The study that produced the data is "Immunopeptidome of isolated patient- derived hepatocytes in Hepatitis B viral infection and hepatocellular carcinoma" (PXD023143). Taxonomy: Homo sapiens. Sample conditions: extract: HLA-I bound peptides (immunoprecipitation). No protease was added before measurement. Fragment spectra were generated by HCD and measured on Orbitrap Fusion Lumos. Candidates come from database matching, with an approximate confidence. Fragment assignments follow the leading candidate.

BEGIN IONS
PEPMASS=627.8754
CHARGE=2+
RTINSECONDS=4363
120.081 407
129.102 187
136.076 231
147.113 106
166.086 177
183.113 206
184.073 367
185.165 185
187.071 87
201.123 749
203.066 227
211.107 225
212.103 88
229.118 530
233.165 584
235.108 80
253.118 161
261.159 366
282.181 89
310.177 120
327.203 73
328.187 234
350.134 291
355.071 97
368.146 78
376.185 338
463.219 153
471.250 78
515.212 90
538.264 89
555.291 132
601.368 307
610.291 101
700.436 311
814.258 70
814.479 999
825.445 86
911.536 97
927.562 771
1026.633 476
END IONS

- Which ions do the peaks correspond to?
  147.113: y1, 601.368: y5, 700.436: y6, 814.479: y7, 927.562: y8, 1026.633: y9, 229.118: b2, 328.187: b3, 129.102: y1-H2O, 211.107: b2-H2O, 310.177: b3-H2O, 201.123: a2, 327.203: int VIN

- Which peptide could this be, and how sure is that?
  EVVINVNNILK
Match confidence: 0.99

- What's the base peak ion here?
  m/z 814.479 is labelled y7, which refers to the last 7 residues (NVNNILK), charge 1+.

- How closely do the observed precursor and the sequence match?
  Error in ppm: +1.5 (calculated m/z 627.8744).